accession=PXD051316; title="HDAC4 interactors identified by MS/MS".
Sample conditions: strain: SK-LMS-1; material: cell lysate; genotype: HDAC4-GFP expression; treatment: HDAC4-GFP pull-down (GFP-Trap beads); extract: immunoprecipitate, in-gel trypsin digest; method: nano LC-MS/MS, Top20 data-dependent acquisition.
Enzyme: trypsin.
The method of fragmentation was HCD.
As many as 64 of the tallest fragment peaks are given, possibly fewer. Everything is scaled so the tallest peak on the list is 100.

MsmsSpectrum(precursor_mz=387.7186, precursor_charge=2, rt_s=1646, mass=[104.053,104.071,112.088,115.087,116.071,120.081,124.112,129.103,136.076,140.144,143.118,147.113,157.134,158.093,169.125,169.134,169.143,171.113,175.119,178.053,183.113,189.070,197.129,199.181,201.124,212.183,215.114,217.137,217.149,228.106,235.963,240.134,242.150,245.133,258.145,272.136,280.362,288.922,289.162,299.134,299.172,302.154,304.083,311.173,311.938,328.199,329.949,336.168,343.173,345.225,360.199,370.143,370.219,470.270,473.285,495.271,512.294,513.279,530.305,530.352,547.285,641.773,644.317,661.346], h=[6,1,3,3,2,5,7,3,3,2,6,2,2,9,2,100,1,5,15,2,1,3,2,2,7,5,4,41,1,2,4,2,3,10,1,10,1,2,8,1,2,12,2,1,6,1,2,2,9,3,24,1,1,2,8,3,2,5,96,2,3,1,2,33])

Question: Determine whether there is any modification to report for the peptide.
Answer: Negative.

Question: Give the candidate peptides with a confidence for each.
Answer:
1. LMGLAGGR, 0.99

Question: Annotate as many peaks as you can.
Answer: 175.12 y1+; 289.16 y3+; 360.20 y4+; 473.29 y5+; 530.31 y6+; 661.35 y7+; 245.13 b2+; 302.15 b3+; 158.09 y1-NH3+; 215.11 y2-NH3+; 272.14 y3-NH3+; 343.17 y4-NH3+; 513.28 y6-NH3+; 644.32 y7-NH3+; 217.14 a2+; 143.12 int(GL-CO); 171.11 int(GL); 189.07 int(MG); 242.15 int(GLA); 299.17 int(GLAG); 104.05 Imm-M; 112.09 Imm-R-NH3

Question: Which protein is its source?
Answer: Histone deacetylase 4 (HDAC4, P56524), residues 960 to 967.

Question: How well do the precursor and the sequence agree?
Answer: The m/z calculates to 387.7182, so the error is +1.1 ppm.